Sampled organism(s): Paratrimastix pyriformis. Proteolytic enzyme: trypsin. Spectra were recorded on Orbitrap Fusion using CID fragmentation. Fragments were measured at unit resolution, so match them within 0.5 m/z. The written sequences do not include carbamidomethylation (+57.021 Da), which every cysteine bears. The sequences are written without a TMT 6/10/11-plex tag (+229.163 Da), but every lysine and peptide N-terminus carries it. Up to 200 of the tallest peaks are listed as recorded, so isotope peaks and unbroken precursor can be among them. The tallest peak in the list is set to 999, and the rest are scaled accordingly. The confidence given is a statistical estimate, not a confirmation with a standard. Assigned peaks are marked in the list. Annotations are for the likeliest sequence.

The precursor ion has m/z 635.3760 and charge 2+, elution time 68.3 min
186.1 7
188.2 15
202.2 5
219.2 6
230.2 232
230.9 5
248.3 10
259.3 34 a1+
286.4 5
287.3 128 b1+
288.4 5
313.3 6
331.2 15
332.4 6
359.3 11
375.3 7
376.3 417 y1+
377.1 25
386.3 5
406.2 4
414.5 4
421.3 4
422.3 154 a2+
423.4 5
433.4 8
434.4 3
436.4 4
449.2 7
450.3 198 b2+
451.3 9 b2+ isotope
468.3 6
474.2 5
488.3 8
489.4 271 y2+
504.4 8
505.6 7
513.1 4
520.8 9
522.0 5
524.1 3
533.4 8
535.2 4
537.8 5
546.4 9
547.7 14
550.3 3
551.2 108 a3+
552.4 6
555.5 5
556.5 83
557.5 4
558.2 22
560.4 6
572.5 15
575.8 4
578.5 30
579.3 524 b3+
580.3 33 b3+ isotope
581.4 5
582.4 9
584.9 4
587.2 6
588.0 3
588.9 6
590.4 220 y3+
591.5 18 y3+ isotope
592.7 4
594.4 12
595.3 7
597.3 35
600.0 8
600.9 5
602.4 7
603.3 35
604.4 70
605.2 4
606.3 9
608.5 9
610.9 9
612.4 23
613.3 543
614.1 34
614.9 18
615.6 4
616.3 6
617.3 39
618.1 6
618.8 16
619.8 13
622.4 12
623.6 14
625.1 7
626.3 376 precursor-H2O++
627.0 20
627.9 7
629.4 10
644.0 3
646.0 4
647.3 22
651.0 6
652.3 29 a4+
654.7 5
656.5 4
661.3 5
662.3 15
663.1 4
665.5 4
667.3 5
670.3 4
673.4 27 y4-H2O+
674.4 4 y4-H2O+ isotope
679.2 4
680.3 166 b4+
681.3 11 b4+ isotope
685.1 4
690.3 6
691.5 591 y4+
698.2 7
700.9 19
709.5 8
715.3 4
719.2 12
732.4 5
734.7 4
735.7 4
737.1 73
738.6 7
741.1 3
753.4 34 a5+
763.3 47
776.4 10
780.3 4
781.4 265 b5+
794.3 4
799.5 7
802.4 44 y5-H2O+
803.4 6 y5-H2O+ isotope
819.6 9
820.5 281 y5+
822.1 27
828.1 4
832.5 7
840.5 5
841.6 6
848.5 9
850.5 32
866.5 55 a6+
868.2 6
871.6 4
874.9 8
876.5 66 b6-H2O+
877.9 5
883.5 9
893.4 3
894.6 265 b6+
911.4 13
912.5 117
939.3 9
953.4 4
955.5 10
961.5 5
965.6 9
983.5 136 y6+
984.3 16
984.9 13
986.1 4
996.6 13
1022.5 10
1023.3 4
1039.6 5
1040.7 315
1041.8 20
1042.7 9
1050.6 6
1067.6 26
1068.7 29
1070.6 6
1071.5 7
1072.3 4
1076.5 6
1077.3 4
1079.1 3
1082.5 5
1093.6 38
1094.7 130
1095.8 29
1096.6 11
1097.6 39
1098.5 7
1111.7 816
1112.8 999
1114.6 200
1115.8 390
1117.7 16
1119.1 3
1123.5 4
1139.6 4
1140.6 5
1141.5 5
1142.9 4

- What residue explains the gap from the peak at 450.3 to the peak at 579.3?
  They sit 129.0 apart, and that matches glutamate (E) (residue mass 129.0).

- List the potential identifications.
  GYETTLK - 0.99